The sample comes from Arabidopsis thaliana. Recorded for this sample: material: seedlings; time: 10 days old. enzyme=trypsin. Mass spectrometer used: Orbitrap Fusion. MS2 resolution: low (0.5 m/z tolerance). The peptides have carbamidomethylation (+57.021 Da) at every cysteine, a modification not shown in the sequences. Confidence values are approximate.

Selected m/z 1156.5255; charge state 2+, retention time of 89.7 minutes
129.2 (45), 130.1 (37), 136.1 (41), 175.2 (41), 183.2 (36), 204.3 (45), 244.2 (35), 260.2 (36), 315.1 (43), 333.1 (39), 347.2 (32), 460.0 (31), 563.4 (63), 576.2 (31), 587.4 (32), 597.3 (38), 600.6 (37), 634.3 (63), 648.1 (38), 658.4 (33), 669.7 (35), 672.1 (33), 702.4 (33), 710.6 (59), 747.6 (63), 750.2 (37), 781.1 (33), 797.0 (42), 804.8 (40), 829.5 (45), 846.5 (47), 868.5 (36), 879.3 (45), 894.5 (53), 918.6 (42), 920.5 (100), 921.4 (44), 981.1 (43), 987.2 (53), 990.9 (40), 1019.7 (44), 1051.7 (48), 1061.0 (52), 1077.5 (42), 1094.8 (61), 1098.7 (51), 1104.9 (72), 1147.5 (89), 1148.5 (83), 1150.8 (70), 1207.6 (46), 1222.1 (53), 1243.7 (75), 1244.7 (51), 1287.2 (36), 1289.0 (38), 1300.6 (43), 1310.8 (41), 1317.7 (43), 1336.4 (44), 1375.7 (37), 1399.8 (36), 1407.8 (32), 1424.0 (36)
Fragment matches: y1-H2O+ (129.2) | b2+ (244.2) | b3+ (315.1) | y5+ (563.4) | y6+ (634.3) | y7+ (747.6) | y8+ (894.5) | precursor-H2O++ (1147.5) | y11+ (1207.6)
Candidate sequences: {"ENASSGSDLDEELAFLAAEESK": "good, 90%"}
Calculated mass: 2311.0339 Da
Precursor mass error: +1.1 ppm
Intensity explained: 17%
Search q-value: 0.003
From protein: Protein disulfide isomerase-like 1-3 (PDIL1-3, Q8VX13)
Species: Arabidopsis thaliana